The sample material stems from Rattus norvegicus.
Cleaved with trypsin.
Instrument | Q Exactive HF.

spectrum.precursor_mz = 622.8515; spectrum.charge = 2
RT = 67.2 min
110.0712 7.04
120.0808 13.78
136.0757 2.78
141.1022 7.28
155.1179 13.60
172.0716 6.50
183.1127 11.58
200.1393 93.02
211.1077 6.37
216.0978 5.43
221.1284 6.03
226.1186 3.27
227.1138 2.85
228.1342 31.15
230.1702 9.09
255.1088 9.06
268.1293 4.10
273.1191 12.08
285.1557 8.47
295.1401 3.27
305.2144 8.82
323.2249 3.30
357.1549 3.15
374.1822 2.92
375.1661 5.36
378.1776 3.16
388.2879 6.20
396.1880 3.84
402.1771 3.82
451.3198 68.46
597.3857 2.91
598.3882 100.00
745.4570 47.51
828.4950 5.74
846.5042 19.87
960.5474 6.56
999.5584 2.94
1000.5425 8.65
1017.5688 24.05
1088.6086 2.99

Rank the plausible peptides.
NIGNTFFK[TMTpro]
Match probability: 99%

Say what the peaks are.
- 451.32: y1
- 598.39: y2
- 745.46: y3
- 846.50: y4
- 960.55: y5
- 1017.57: y6
- 228.13: b2
- 285.16: b3
- 828.50: y4-H2O
- 999.56: y6-H2O
- 1000.54: y6-NH3
- 211.11: b2-NH3
- 268.13: b3-NH3
- 200.14: a2
- 172.07: internal-GN
- 216.10: internal-NT
- 255.11: internal-GNT-H2O
- 273.12: internal-GNT
- 120.08: Imm-F
- 305.21: intact tag

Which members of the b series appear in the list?
b2 and b3.

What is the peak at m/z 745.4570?
Identity of m/z 745.4570: y3 - the last 3 residues (FFK), charge 1+.

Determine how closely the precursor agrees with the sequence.
m/z (calc) = 622.8516; error = -0.1 ppm.

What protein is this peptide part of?
Peptidyl-prolyl cis-trans isomerase D (Ppid, Q6DGG0), residues 228 to 235 (shared; other genes: 1).